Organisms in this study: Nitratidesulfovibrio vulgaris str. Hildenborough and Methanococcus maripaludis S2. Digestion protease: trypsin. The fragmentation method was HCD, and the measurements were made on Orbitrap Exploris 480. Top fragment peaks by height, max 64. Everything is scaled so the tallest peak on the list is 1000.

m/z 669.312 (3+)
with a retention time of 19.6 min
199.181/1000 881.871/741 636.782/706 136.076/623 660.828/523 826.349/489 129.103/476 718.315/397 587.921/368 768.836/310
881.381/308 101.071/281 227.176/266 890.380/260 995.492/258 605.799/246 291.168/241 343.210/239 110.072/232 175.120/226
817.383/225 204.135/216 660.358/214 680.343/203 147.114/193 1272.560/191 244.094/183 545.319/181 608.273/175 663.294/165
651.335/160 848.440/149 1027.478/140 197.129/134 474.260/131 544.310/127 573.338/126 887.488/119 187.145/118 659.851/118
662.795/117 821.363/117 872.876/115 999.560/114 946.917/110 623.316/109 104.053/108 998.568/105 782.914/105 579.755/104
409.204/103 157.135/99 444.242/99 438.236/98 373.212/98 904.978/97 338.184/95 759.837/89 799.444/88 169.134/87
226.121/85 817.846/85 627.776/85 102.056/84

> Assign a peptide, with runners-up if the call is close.
IIQDTYGGM(ox)GHHGGGAFSGK
Posterior probability: 0.98
Alternatives: none close

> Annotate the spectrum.
a2 199.18, y18-NH3++ 881.87, y14++ 636.78, immonium Y 136.08, y17++ 826.35, y1-H2O 129.10, y15++ 718.32, y16++ 768.84, y18-H2O++ 881.38, immonium Q 101.07, b2 227.18, y18++ 890.38, y3 291.17, immonium H 110.07, y2 204.14, y8 680.34, y1 147.11, y14 1272.56, QD internal 244.09, y13++ 608.27, y19++ 946.92, y7 623.32, immonium M 104.05, y12++ 579.76, y9++ 409.20, y4 438.24, y16-H2O++ 759.84, y17-NH3++ 817.85, y14-H2O++ 627.78